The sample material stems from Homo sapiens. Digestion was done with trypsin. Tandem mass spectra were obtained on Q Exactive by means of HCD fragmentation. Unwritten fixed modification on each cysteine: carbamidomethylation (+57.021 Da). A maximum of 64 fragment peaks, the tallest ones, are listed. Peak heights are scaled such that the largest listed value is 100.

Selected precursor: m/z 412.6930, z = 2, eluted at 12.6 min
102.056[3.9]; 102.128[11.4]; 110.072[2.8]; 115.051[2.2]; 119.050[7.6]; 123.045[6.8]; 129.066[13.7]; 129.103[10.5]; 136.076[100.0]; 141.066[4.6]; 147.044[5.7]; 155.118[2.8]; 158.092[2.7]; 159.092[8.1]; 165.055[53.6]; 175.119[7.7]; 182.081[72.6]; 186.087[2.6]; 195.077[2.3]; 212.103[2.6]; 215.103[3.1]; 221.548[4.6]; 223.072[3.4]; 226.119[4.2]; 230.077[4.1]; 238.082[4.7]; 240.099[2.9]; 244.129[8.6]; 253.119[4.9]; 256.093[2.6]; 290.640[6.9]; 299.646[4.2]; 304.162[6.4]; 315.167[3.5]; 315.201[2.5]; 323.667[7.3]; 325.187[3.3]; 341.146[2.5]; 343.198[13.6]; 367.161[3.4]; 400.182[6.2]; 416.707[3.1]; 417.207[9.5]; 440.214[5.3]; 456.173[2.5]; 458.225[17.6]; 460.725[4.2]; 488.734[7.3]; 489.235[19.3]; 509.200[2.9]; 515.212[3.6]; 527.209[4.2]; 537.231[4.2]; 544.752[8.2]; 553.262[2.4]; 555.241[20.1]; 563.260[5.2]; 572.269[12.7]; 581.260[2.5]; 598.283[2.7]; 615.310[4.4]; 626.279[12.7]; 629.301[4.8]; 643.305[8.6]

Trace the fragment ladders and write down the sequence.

Neutral mass 823.371 Da (precursor m/z 412.6930, 2+).

y ladder (C-terminus first), start = water + proton (19.018):
y1 182.081: +163.063 = Y
y2 253.119: +71.038 = A
y3 367.161: +114.042 = N
y5 581.260: +214.099 = maybe D + V; order not shown
What remains between the final y ion and the whole peptide (MH+)? 243.12 = maybe D + K, or G + W, or R + S; order not shown

b ladder as read from the N-terminus, with a proton (1.007) as the base:
b2 244.129: +243.122 = maybe D + K, or R + S; order not shown
b3 343.198: +99.069 = V
b4 458.225: +115.027 = D
b5 572.269: +114.044 = N
b6 643.305: +71.036 = A
How far from the last b ion to MH+ minus water? 163.06 = Y

That gives {243.122}VDNAY; these steps do not settle the rest.

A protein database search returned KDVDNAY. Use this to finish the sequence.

KD accounts for the 243.122 gap (calc. 243.122).
Peptide mass: 823.371 Da (calculated).

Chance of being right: 98%
Peak labels:
136.076 imm. Y
158.092 internal NA-CO
182.081 y1
186.087 internal NA
215.103 internal DV
226.119 b2-H2O
230.077 internal DN
244.129 b2
253.119 y2
315.201 a3
325.187 b3-H2O
343.198 b3
367.161 y3
400.182 internal VDNA
440.214 b4-H2O
458.225 b4
555.241 b5-NH3
572.269 b5
581.260 y5
615.310 a6
626.279 b6-NH3
643.305 b6